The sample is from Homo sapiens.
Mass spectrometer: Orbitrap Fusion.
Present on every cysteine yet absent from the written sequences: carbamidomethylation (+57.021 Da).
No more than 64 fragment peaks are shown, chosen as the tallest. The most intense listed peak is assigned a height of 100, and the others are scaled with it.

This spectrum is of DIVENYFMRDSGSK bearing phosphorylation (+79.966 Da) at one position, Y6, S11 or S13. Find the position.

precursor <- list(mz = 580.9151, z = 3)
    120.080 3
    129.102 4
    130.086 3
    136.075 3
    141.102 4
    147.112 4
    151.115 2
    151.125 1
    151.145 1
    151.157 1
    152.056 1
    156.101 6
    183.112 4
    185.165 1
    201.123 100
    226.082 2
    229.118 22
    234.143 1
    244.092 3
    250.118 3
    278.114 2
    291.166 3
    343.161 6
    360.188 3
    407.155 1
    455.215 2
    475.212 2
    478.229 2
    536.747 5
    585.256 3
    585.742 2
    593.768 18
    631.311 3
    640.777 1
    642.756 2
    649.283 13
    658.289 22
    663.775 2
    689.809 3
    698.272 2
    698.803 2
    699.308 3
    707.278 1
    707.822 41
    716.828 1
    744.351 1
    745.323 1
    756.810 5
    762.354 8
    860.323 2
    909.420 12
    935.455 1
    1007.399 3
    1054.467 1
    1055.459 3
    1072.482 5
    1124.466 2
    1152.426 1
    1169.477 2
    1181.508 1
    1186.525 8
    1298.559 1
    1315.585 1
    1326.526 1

y2 at 234.143 and y3 at 291.166 can be matched with the modification on S11, but not with it on S13. The assignment to S11 agrees with y7 at 860.323 and y8 at 1007.399, while the assignment to Y6 does not. Site = S11; peptide = DIVENYFMRDS[+79.9663]GSK.

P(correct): 0.95
Ions assigned:
* 147.112 = y1 +K
* 234.143 = y2 +S
* 291.166 = y3 +G
* 860.323 = y7
* 1007.399 = y8 +F
* 642.756 = y10²⁺ +NY
* 707.278 = y11²⁺ +E
* 756.810 = y12²⁺ +V
* 229.118 = b2 +DI
* 129.102 = y1-H2O
* 130.086 = y1-NH3
* 360.188 = y4-H3PO4
* 475.212 = y5-H3PO4
* 631.311 = y6-H3PO4
* 762.354 = y7-H3PO4
* 909.420 = y8-H3PO4
* 455.215 = y8-H3PO4²⁺
* 1072.482 = y9-H3PO4
* 536.747 = y9-H3PO4²⁺
* 1186.525 = y10-H3PO4
* 593.768 = y10-H3PO4²⁺
* 658.289 = y11-H3PO4²⁺
* 698.272 = y11-H2O²⁺
* 707.822 = y12-H3PO4²⁺
* 201.123 = a2
* 226.082 = internal EN-H2O
* 244.092 = internal EN
* 250.118 = internal NY-CO
* 278.114 = internal NY
* 343.161 = internal VEN
* 407.155 = internal ENY
* 120.080 = imm(F)
* 136.075 = imm(Y)